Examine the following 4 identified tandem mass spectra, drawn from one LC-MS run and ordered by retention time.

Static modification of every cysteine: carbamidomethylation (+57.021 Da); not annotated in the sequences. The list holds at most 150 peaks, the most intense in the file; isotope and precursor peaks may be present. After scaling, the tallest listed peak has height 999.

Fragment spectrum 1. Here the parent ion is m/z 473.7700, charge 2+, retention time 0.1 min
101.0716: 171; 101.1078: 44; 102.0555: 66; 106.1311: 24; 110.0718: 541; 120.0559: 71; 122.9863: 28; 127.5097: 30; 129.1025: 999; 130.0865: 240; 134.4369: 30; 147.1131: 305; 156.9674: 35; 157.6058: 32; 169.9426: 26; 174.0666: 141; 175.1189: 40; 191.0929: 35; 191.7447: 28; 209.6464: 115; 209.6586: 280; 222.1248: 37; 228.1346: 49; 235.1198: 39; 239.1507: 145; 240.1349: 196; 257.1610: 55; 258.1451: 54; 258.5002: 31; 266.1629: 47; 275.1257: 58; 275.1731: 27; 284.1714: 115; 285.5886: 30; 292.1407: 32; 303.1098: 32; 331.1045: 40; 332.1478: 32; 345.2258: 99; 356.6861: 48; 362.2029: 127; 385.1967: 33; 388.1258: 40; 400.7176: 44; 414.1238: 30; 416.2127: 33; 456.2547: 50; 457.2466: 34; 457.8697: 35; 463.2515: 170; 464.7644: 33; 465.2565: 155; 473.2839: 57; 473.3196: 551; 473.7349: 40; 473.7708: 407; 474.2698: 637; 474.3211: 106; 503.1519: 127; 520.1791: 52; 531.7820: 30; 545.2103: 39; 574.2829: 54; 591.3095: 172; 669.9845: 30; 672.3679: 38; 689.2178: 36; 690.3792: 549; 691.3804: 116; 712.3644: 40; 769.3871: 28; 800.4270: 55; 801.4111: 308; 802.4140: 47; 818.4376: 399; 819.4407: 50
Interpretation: KQVQTSQK (99%)
Bond coverage: 7 of 7
Residues the ladder does not order: none
Peak labels:
imm Q: 101.0716
a1: 101.1078
y1-H2O: 129.1025
y1-NH3: 130.0865
y1: 147.1131
internal QV: 228.1346
b2-H2O: 239.1507
b2-NH3: 240.1349
b2: 257.1610
y2-NH3: 258.1451
y2: 275.1731
y3: 362.2029
b7 2+: 400.7176
internal VQTS: 416.2127
y4: 463.2515
parent-H2O 2+: 464.7644
parent-NH3 2+: 465.2565
parent 2+: 473.7708
y5-NH3: 574.2829
y5: 591.3095
b6: 672.3679
y6: 690.3792
y6 iso1: 691.3804
b7: 800.4270
y7-NH3: 801.4111
y7-NH3 iso1: 802.4140
y7: 818.4376
y7 iso1: 819.4407

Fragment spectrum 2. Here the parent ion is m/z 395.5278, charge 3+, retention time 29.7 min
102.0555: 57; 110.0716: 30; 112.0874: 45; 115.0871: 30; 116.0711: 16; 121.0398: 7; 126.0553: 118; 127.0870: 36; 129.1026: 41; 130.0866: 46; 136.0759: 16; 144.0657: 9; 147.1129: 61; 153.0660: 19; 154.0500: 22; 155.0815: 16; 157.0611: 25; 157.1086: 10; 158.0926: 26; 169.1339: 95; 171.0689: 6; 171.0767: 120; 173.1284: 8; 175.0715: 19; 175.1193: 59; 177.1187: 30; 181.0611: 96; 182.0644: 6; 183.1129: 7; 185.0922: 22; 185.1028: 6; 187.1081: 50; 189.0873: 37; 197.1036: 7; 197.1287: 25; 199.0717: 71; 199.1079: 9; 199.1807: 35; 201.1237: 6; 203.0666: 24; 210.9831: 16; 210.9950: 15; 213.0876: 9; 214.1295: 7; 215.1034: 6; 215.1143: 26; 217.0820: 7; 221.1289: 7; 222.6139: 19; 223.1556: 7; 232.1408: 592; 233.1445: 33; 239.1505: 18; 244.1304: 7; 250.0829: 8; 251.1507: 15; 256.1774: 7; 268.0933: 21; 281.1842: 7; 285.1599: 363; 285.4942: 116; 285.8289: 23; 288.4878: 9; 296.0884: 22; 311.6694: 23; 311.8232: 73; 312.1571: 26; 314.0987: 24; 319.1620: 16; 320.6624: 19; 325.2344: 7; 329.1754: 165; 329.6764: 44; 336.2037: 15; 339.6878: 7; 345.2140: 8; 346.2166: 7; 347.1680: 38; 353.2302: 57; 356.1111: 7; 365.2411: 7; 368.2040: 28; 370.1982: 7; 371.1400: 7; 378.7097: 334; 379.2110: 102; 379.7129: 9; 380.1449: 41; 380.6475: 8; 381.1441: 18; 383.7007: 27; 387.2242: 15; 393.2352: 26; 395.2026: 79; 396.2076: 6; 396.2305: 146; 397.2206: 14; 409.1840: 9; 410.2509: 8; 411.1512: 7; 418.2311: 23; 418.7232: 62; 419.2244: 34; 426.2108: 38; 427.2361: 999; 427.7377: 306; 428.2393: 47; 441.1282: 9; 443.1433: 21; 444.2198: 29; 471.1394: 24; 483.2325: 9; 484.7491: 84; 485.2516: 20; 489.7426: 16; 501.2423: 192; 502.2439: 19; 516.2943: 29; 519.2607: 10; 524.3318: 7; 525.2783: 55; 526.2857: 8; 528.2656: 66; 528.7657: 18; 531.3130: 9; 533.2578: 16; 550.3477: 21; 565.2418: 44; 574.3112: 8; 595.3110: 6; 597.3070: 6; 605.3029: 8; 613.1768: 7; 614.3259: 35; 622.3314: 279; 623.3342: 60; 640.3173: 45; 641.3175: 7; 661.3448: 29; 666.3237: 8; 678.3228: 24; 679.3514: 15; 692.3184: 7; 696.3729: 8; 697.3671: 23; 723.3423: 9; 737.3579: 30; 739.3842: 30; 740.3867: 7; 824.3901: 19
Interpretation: ESDPVRGPDGR (99%)
Bond coverage: 10 of 10
Residues the ladder does not order: none
Peak labels:
a1: 102.0555
imm R-NH3: 112.0874
internal GP-CO: 127.0870
internal GP: 155.0815
y1-H2O: 157.1086
y1-NH3: 158.0926
internal PV-CO: 169.1339
internal SD-CO: 175.0715
y1: 175.1193
internal DP-CO: 185.0922
a2: 189.0873
internal PV: 197.1287
b2-H2O: 199.0717
internal SD: 203.0666
internal DP: 213.0876
y2-H2O: 214.1295
y2-NH3: 215.1143
b2: 217.0820
y4 2+: 222.6139
y2: 232.1408
y2 iso1: 233.1445
internal VR: 256.1774
y8 3+: 285.1599
y8 3+ iso1: 285.4942
y8 3+ iso2: 285.8289
internal DPV: 312.1571
b3-H2O: 314.0987
y6-NH3 2+: 320.6624
y6 2+: 329.1754
y6 2+ iso1: 329.6764
y3: 347.1680
internal PVR: 353.2302
y7-NH3 2+: 370.1982
y7 2+: 378.7097
y7 2+ iso1: 379.2110
y7 2+ iso2: 379.7129
internal PVRG: 410.2509
b4-H2O: 411.1512
y8-H2O 2+: 418.2311
y8-NH3 2+: 418.7232
y8-NH3 2+ iso1: 419.2244
y4-H2O: 426.2108
y8 2+: 427.2361
y8 2+ iso1: 427.7377
y8 2+ iso2: 428.2393
y4: 444.2198
y5-H2O: 483.2325
y9 2+: 484.7491
y9 2+ iso1: 485.2516
y5: 501.2423
y5 iso1: 502.2439
y10-H2O 2+: 519.2607
y10 2+: 528.2656
y10 2+ iso1: 528.7657
internal PVRGPD: 622.3314
internal PVRGPD iso1: 623.3342
y6-NH3: 640.3173
y6-NH3 iso1: 641.3175
b6-H2O: 666.3237
b7-H2O: 723.3423
y7-NH3: 739.3842
y7-NH3 iso1: 740.3867

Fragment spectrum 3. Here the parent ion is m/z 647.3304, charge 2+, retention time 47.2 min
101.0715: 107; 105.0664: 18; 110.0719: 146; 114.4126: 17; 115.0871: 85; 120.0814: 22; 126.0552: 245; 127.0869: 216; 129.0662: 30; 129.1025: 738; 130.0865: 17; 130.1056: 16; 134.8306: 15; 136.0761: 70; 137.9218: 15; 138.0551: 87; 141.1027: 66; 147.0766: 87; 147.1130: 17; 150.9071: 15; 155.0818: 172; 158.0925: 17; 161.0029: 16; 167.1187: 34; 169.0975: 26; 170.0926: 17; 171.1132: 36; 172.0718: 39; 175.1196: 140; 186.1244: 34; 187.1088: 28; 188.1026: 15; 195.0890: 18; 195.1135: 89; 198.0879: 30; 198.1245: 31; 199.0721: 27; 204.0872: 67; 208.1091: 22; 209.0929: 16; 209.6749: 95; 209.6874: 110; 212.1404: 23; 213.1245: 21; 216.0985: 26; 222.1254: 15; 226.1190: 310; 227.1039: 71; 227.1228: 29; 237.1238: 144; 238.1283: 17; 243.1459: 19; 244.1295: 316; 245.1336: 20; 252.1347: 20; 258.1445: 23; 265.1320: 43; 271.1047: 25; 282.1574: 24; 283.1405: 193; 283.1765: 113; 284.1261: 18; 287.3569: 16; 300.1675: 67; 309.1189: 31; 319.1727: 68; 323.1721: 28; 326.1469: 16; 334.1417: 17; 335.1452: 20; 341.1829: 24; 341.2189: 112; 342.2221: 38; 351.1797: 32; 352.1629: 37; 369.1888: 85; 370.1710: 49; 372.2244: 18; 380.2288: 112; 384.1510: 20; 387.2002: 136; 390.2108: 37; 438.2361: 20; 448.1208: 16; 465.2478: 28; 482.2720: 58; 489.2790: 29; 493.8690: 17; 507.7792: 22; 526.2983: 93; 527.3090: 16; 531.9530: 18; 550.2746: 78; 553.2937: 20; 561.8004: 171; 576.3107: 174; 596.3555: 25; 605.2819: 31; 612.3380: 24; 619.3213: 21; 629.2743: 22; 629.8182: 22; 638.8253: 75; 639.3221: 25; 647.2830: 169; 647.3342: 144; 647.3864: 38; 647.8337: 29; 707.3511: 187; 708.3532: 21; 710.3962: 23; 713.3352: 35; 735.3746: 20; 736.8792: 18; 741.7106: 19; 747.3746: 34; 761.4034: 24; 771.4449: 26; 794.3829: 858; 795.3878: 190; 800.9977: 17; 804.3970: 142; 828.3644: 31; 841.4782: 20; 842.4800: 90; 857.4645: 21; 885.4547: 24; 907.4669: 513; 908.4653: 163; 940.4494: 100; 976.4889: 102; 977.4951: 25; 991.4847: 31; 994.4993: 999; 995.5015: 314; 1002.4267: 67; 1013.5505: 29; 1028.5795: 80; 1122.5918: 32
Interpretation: GNKSISMSVAGSR (90%)
Bond coverage: 10 of 12
Residues the ladder does not order: G1-N2, G11-S12
Peak labels:
internal AG-CO: 101.0715
internal AG: 129.0662
y1-NH3: 158.0925
internal SV-H2O: 169.0975
internal VA: 171.1132
b2: 172.0718
y1: 175.1196
internal SV: 187.1088
internal AGS-H2O: 198.0879
internal AGS: 216.0985
internal NK: 243.1459
internal SVA: 258.1445
b3-H2O: 282.1574
b3-NH3: 283.1405
b3: 300.1675
y3: 319.1727
b4-H2O: 369.1888
b4-NH3: 370.1710
b4: 387.2002
y4: 390.2108
b5-H2O: 482.2720
y5: 489.2790
y11 2+: 561.8004
y6: 576.3107
parent-NH3 2+: 638.8253
parent-NH3 2+ iso1: 639.3221
parent 2+: 647.3342
parent 2+ iso1: 647.8337
y7: 707.3511
y7 iso1: 708.3532
y8: 794.3829
y8 iso1: 795.3878
y9: 907.4669
y9 iso1: 908.4653
y10-H2O: 976.4889
y10-H2O iso1: 977.4951
y10: 994.4993
y10 iso1: 995.5015
y11: 1122.5918

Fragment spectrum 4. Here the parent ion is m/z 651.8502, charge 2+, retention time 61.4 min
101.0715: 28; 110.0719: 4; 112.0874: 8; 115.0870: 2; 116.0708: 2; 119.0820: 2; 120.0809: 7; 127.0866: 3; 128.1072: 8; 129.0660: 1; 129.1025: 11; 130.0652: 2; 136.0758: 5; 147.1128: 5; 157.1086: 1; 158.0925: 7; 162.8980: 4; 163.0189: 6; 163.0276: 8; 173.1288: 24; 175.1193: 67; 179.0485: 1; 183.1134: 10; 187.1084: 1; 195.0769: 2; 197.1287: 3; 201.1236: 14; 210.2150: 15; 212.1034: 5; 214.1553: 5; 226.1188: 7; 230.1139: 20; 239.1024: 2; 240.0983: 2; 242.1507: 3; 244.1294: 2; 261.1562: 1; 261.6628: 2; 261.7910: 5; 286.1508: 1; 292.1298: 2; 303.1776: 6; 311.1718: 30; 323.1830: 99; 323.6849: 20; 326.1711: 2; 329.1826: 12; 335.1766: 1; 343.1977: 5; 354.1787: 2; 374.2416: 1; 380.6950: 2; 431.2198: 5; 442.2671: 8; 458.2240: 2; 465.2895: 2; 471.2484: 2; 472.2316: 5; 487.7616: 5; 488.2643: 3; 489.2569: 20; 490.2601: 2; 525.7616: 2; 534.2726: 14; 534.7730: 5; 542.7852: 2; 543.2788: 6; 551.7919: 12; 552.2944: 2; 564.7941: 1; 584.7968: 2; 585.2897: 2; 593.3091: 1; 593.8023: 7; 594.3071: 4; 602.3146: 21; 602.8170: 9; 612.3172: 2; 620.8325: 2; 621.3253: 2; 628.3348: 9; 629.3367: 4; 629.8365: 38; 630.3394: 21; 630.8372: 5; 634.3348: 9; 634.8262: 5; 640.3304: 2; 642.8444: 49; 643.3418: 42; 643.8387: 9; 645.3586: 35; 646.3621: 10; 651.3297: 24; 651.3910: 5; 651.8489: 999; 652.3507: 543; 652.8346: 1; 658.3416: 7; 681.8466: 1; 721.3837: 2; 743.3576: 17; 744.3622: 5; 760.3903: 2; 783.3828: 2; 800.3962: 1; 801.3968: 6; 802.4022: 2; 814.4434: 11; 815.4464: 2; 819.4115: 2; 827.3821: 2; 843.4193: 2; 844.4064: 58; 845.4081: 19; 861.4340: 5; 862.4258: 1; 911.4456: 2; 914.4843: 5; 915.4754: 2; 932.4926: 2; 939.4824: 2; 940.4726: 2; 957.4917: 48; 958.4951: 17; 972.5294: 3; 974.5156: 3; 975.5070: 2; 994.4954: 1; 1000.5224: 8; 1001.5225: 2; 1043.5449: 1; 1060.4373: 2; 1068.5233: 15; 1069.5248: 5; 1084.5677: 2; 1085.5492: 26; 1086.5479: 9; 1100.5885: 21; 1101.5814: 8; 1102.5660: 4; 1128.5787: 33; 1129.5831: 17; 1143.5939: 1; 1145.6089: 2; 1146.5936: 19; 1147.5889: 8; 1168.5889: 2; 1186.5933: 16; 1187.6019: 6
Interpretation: VTQLTDRWQR (99%)
Bond coverage: 9 of 9
Residues the ladder does not order: none
Peak labels:
imm Q: 101.0715
imm R-NH3: 112.0874
y1-H2O: 157.1086
y1-NH3: 158.0925
a2: 173.1288
y1: 175.1193
b2-H2O: 183.1134
b2: 201.1236
internal TQ-H2O: 212.1034
internal QL-CO: 214.1553
internal TQ: 230.1139
internal QL: 242.1507
y2-NH3: 286.1508
y2: 303.1776
b3-H2O: 311.1718
b3: 329.1826
internal TQL: 343.1977
y5 2+: 380.6950
y6 2+: 431.2198
b4: 442.2671
internal QLTD: 458.2240
y3-H2O: 471.2484
y3-NH3: 472.2316
y7 2+: 487.7616
y7 2+ iso1: 488.2643
y3: 489.2569
y3 iso1: 490.2601
y8-H2O 2+: 542.7852
y8-NH3 2+: 543.2788
y8 2+: 551.7919
y8 2+ iso1: 552.2944
b9 2+: 564.7941
y9-H2O 2+: 593.3091
y9-NH3 2+: 593.8023
y9-NH3 2+ iso1: 594.3071
y9 2+: 602.3146
y9 2+ iso1: 602.8170
y4-NH3: 628.3348
y4-NH3 iso1: 629.3367
b6-H2O: 640.3304
parent-H2O 2+: 642.8444
parent-H2O 2+ iso1: 643.3418
parent-H2O 2+ iso2: 643.8387
y4: 645.3586
y4 iso1: 646.3621
parent 2+: 651.8489
parent 2+ iso1: 652.3507
b6: 658.3416
y5-NH3: 743.3576
y5-NH3 iso1: 744.3622
y5: 760.3903
b7: 814.4434
b7 iso1: 815.4464
y6-H2O: 843.4193
y6-NH3: 844.4064
y6-NH3 iso1: 845.4081
y6: 861.4340
y7-NH3: 957.4917
y7-NH3 iso1: 958.4951
a8: 972.5294
y7: 974.5156
b8: 1000.5224
b8 iso1: 1001.5225
y8-H2O: 1084.5677
y8-NH3: 1085.5492
y8-NH3 iso1: 1086.5479
a9: 1100.5885
y8: 1102.5660
b9: 1128.5787
b9 iso1: 1129.5831
y9-NH3: 1186.5933
y9-NH3 iso1: 1187.6019

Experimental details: Species sampled: Homo sapiens. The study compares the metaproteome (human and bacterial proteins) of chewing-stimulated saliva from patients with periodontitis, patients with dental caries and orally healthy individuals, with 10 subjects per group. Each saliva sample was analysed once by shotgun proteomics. Recorded for this sample: material: stimulated saliva; extract: LysC and trypsin digest; method: nano-LC C18 reversed phase, Q Exactive HF, top12 DDA HCD. Protease: trypsin. The method of fragmentation was HCD.